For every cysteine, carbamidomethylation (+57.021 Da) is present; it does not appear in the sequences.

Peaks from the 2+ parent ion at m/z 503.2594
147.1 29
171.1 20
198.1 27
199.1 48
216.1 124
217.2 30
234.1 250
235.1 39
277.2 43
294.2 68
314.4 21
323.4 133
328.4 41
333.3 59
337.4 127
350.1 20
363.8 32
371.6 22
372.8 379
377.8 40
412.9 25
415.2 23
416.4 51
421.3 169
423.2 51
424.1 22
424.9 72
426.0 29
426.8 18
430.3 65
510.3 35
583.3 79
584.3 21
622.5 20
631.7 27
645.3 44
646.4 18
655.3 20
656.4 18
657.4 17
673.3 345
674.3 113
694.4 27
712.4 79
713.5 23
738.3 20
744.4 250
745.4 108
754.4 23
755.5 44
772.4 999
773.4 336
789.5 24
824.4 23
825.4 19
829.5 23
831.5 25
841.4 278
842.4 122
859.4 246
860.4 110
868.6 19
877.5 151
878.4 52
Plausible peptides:
1) HRESYVSK (99%)
PTMs: none
Chemical formula: C43H68N14O14
Precursor error: +0.3 ppm
Intensity explained: 68%
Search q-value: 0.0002
Protein: Chemotaxis protein (Bd0663, Q6MQ24)
Protein's organism: Bdellovibrio bacteriovorus
Precursor neutral mass: 1004.504 Da
Order not fixed by the main ion series: H1-R2
Assigned peaks:
- 147.1: y(1)
- 216.1: y(2)-H2O
- 234.1: y(2)
- 277.2: b(2)-NH3
- 294.2: b(2)
- 333.3: y(3)
- 337.4: b(5)++
- 421.3: b(7)-H2O++
- 423.2: b(3)
- 510.3: b(4)
- 583.3: y(5)
- 584.3: y(5) isotope
- 645.3: a(5)
- 655.3: b(5)-H2O
- 673.3: b(5)
- 674.3: b(5) isotope
- 694.4: y(6)-H2O
- 712.4: y(6)
- 713.5: y(6) isotope
- 744.4: a(6)
- 754.4: b(6)-H2O
- 772.4: b(6)
- 773.4: b(6) isotope
- 841.4: b(7)-H2O
- 859.4: b(7)
- 860.4: b(7) isotope

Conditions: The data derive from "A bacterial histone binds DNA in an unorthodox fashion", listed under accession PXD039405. Experimental condition: organism: Bdellovibrio bacteriovorus; material: cells; extract: sucrose gradient top fraction (soluble cytosolic proteins); method: LTQ Orbitrap Velos, CID, 120 min stepped gradient. Digested with trypsin. Ions fragmented via CID. Fragment masses are of low resolution, good to about 0.5 m/z.